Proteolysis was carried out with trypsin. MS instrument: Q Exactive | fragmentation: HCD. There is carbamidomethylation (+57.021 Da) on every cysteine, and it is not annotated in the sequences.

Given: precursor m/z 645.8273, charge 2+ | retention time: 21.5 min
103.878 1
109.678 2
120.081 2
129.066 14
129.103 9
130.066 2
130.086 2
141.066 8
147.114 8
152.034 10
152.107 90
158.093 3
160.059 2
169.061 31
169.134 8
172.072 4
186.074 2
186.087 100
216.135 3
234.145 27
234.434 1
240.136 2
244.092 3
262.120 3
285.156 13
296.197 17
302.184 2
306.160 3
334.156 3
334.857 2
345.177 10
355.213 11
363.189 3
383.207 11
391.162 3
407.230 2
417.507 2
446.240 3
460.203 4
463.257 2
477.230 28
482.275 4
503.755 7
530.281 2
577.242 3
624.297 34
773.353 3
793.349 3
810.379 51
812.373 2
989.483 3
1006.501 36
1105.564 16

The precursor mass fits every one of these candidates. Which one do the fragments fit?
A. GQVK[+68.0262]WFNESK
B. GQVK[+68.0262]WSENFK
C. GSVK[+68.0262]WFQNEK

GQVK[+68.0262]WFNESK (A).

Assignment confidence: firm
Marked peaks:
120.081  immonium F
129.103  y1-H2O
130.086  y1-NH3
147.114  y1
158.093  a2
169.061  b2-NH3
186.087  b2
216.135  y2-H2O
234.145  y2
244.092  int(NE)
262.120  int(FN)
285.156  b3
296.197  int(VK[+68.0262])
306.160  int(WF-CO)
334.156  int(WF)
345.177  y3-H2O
355.213  int(K[+68.0262]W-CO)
363.189  y3
383.207  int(K[+68.0262]W)
391.162  int(FNE)
460.203  y4-NH3
477.230  y4
482.275  int(VK[+68.0262]W)
503.755  y7 2+
530.281  int(K[+68.0262]WF)
577.242  int(WFNE)
624.297  y5
793.349  y6-NH3
810.379  y6
989.483  y7-NH3
1006.501  y7
1105.564  y8